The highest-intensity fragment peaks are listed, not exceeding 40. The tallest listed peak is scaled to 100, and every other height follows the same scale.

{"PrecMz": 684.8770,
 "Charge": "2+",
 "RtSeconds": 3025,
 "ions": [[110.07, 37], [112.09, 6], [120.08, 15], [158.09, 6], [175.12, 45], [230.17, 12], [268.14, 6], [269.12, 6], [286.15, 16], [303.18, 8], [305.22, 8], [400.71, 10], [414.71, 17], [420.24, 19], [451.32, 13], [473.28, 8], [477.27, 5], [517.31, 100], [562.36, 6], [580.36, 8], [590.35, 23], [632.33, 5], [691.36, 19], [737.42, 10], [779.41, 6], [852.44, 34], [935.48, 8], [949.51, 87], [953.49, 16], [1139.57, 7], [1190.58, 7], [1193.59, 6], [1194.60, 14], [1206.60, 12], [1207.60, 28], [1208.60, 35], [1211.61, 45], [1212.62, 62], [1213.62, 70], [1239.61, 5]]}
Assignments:
y1+: 175.12
y2+: 303.18
y4+: 517.31
y5+: 632.33
y6+: 779.41
y8+: 949.51
b1+: 420.24
b2+: 477.27
b3+: 590.35
b4+: 737.42
b5+: 852.44
b6+: 953.49
y1-NH3+: 158.09
y2-NH3+: 286.15
b6-H2O+: 935.48
imm. R-NH3: 112.09
imm. F: 120.08
tag ion: 305.22
ID: [+304.2071]-DGLFDTIQR, 99%
Chemical formula: C54[13C]7H98N14[15N]2O19
Monoisotopic mass: 1367.7370 Da
Precursor error: +1.8 ppm
Intensity explained: 49%
Cleavages seen: 8 of 8
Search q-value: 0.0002
Measured neutral mass: 1367.739 Da
Order not shown by the fragments: none

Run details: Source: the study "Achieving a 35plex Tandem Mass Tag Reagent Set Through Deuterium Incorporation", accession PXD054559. Origin (species): Homo sapiens. The study extends TMTpro isobaric tagging to a 35-plex set by adding deuterium-containing reporter variants, normalising non-deuterated and deuterated channels as separate sub-plexes joined by a bridge channel. The approach was applied to compare protein expression between human cell lines and to a cysteine chemoproteomics experiment for compounds binding Pin1 cysteine-113. Recorded for this sample: material: cells. The proteins underwent trypsin digestion. Which fragmentation method? HCD.